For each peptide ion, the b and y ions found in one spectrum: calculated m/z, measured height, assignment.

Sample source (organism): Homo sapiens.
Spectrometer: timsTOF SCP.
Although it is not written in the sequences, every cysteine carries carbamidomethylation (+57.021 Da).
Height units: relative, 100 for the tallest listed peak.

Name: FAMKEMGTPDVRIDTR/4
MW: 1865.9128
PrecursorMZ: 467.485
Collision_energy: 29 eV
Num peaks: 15
276.167 80 y2
304.149 43 b5²⁺
380.227 100 y6²⁺
391.194 27 y3
437.741 25 y7²⁺
486.267 31 y8²⁺
504.278 23 y4
536.791 23 y9²⁺
565.302 17 y10²⁺
607.291 31 b5
630.822 42 y11²⁺
695.343 22 y12²⁺
738.871 31 b13²⁺
759.391 62 y13²⁺
795.353 28 b7

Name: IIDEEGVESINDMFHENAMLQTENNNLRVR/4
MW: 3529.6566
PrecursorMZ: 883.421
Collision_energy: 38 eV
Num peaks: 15
227.175 50 b2
342.202 100 b3
443.254 92 y7²⁺
471.245 65 b4
600.288 55 b5
622.329 52 y10²⁺
657.309 61 b6
744.391 58 y12²⁺
756.377 42 b7
836.931 71 y14²⁺
901.452 32 y15²⁺
969.982 60 y16²⁺
972.452 34 b9
1022.452 65 b18²⁺
1043.516 61 y17²⁺

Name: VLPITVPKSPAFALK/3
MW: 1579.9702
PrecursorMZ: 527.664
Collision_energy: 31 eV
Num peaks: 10
331.234 52 y3
367.216 100 y7²⁺
479.790 66 y9²⁺
549.340 89 y5
636.390 65 y12²⁺
646.392 39 y6
684.916 55 y13²⁺
861.519 14 y8
958.572 73 y9
1057.641 67 y10

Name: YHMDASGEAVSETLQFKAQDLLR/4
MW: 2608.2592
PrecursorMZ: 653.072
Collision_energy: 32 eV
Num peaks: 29
288.203 15 y2
301.130 100 b2
401.287 54 y3
422.256 61 y7²⁺
432.170 17 b3
446.169 27 b8²⁺
481.687 55 b9²⁺
516.314 33 y4
547.197 12 b4
559.819 41 y9²⁺
574.737 25 b11²⁺
616.362 31 y10²⁺
618.234 91 b5
644.373 32 y5
666.885 20 y11²⁺
705.266 40 b6
715.410 66 y6
731.407 82 y12²⁺
762.288 45 b7
774.923 71 y13²⁺
824.457 85 y14²⁺
843.505 23 y7
859.975 44 y15²⁺
891.330 31 b8
962.367 42 b9
990.573 45 y8
1047.484 23 b19²⁺
1118.632 23 y9
1223.605 5 y22²⁺

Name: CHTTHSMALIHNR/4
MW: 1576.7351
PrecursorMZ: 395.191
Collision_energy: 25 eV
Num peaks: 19
213.614 67 y3²⁺
289.162 71 y2
298.097 46 b2
362.217 80 y6²⁺
362.645 100 b6²⁺
399.145 81 b3
426.221 87 y3
428.165 62 b7²⁺
463.684 71 b8²⁺
500.192 66 b4
520.226 37 b9²⁺
539.305 65 y4
590.306 35 y10²⁺
637.251 62 b5
645.298 39 b11²⁺
652.389 57 y5
709.359 47 y12²⁺
723.426 54 y6
941.499 22 y8

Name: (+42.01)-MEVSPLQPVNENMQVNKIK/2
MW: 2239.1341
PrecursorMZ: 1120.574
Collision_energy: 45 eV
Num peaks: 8
303.101 100 b2
402.169 53 b3
489.201 97 b4
502.335 54 y4
699.338 32 b6
827.397 49 b7
1103.588 29 y9
1413.752 38 y12

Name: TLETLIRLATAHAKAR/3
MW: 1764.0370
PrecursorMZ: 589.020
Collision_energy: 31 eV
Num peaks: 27
215.139 76 b2
246.156 25 y2
291.677 66 y5²⁺
327.196 100 y6²⁺
344.182 37 b3
374.251 32 y3
377.720 12 y7²⁺
413.238 7 y8²⁺
445.229 45 b4
445.288 34 y4
470.795 39 b8²⁺
506.314 32 b9²⁺
547.831 59 y10²⁺
556.837 37 b10²⁺
582.347 28 y5
604.373 48 y11²⁺
653.384 22 y6
660.885 27 b12²⁺
660.915 16 y12²⁺
696.404 20 b13²⁺
711.439 40 y13²⁺
754.432 37 y7
775.960 86 y14²⁺
825.469 40 y8
832.502 37 y15²⁺
938.553 30 y9
1421.870 6 y13

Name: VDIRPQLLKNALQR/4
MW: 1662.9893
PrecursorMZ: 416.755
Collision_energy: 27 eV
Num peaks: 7
416.262 100 y3
484.288 71 b4
487.299 84 y4
601.342 46 y5
729.437 62 y6
842.521 54 y7
935.567 38 b8

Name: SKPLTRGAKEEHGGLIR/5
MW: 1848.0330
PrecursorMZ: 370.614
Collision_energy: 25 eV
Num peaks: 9
288.203 36 y2
326.698 100 y6²⁺
401.287 38 y3
458.309 63 y4
515.330 100 y5
555.307 41 y10²⁺
652.389 24 y6
781.426 28 b15²⁺
1109.606 52 y10

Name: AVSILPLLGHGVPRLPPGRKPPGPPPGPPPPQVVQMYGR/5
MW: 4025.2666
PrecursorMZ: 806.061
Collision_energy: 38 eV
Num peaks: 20
258.145 54 b3
371.229 50 b4
395.204 19 y3
484.313 46 b5
526.244 54 y4
539.279 50 y9²⁺
587.805 100 y10²⁺
636.332 64 y11²⁺
654.303 45 y5
684.858 70 y12²⁺
694.450 17 b7
753.371 28 y6
810.422 24 y15²⁺
852.440 37 y7
887.459 23 y17²⁺
980.498 44 y8
984.512 57 y19²⁺
1077.551 21 y9
1271.656 37 y11
1522.783 9 y14

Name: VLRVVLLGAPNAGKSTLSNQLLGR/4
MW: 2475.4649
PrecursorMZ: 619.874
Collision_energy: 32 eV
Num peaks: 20
340.745 12 b6²⁺
345.224 25 y3
397.287 98 b7²⁺
458.309 75 y4
468.329 50 b4
567.398 57 b5
586.367 45 y5
637.365 57 y12²⁺
672.883 73 y13²⁺
680.482 57 b6
700.410 38 y6
729.905 72 y14²⁺
778.431 74 y15²⁺
787.442 53 y7
793.566 22 b7
850.587 100 b8
900.526 25 y8
921.624 47 b9
1001.574 33 y9
1088.606 41 y10

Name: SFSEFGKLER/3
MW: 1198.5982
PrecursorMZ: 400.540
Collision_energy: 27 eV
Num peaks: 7
322.140 35 b3
375.219 46 y6²⁺
417.246 8 y3
439.740 78 y7²⁺
545.341 34 y4
602.362 100 y5
749.430 45 y6